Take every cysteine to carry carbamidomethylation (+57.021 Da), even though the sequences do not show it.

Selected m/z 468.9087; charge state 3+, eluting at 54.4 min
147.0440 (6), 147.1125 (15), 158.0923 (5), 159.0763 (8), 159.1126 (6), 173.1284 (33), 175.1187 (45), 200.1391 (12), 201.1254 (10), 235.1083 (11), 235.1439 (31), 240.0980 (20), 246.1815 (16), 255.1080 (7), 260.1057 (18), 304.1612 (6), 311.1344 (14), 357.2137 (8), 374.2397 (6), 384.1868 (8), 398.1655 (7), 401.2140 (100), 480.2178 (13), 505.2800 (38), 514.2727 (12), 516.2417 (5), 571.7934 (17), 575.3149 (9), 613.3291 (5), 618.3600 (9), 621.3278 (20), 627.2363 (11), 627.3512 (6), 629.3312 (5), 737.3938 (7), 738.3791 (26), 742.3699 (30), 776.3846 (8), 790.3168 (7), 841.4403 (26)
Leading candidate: YVDRLELDPER (99%)
Modifications: none
Matched intensity: 38%
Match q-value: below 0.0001
Protein: DNA repair protein RecN (recN, Q1LPP2)
Protein's organism: Cupriavidus metallidurans
Stretches of unproven order: D3-E6
Fragment annotation: 175.1187: y1, 304.1612: y2, 401.2140: y3, 516.2417: y4, 629.3312: y5, 571.7934: y9^2, 621.3278: y10^2, 158.0923: y1-17, 384.1868: y3-17, 235.1439: a2
Likely co-fragmented peptide: NIHDM[Oxidation]YLMQVK (3+, m/z 469.90): 147.1125: y1, 246.1815: y2, 374.2397: y3, 480.2178: b4, 505.2800: y4, 618.3600: y5, 790.3168: b6

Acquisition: This sample is of Cupriavidus metallidurans CH34 origin. Sample details: medium: Tris-buffered mineral salt medium with sodium gluconate. The digestion used trypsin. Fragmentation by HCD; spectra measured on Orbitrap Exploris 480.